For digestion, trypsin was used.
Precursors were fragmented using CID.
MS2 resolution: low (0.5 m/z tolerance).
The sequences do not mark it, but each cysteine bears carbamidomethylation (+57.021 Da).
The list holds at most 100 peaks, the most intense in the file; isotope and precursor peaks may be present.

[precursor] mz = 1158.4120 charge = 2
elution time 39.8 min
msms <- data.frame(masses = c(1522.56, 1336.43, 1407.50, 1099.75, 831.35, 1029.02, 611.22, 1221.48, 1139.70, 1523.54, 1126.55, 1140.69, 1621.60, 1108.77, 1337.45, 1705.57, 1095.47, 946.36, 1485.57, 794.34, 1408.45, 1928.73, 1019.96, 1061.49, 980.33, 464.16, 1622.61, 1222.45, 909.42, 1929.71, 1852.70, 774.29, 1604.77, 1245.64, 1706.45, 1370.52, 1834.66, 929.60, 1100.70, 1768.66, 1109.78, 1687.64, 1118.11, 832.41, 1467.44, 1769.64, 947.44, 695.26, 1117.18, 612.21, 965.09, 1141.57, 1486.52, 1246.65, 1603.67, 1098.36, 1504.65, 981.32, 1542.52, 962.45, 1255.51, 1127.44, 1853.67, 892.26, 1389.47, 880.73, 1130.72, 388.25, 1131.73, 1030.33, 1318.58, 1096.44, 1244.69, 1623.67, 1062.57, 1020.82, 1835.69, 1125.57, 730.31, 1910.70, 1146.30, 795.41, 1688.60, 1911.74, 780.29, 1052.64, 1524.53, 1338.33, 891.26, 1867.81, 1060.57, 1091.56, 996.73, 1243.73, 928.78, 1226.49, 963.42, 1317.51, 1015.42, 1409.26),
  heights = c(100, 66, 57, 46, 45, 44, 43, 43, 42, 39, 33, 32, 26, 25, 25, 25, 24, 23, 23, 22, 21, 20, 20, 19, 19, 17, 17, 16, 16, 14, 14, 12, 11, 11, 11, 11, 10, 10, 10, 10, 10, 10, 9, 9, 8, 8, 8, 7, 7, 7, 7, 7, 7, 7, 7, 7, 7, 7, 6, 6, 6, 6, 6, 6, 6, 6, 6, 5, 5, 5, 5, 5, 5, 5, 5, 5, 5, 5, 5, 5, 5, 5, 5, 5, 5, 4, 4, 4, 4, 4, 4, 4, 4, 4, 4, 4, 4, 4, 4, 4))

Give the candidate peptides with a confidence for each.
CVQCM(ox)VDADCDDGYFCER [confident]

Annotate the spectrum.
388.25 [b3], 464.16 [y3], 611.22 [y4], 612.21 [y4 M+1], 695.26 [b5], 774.29 [y5], 794.34 [b6], 795.41 [b6 M+1], 831.35 [y6], 832.41 [y6 M+1], 891.26 [b7-H2O], 892.26 [b7-NH3], 909.42 [b7], 946.36 [y7], 947.44 [y7 M+1], 962.45 [b8-H2O], 980.33 [b8], 981.32 [b8 M+1], 1019.96 [y16-H2O²⁺], 1029.02 [y16²⁺], 1061.49 [y8], 1062.57 [y8 M+1], 1095.47 [b9], 1096.44 [b9 M+1], 1221.48 [y9], 1222.45 [y9 M+1], 1255.51 [b10], 1318.58 [y10-H2O], 1336.43 [y10], 1337.45 [y10 M+1], 1370.52 [b11], 1389.47 [y11-H2O], 1407.50 [y11], 1408.45 [y11 M+1], 1467.44 [b12-H2O], 1485.57 [b12], 1486.52 [b12 M+1], 1504.65 [y12-H2O], 1522.56 [y12], 1523.54 [y12 M+1], 1542.52 [b13], 1603.67 [y13-H2O], 1621.60 [y13], 1622.61 [y13 M+1], 1687.64 [b14-H2O], 1705.57 [b14], 1706.45 [b14 M+1], 1768.66 [y14], 1769.64 [y14 M+1], 1834.66 [b15-H2O], 1852.70 [b15], 1853.67 [b15 M+1], 1910.70 [y15-H2O], 1928.73 [y15], 1929.71 [y15 M+1]

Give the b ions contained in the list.
b3, b5, b6, b7, b8, b9, b10, b11, b12, b13, b14 and b15.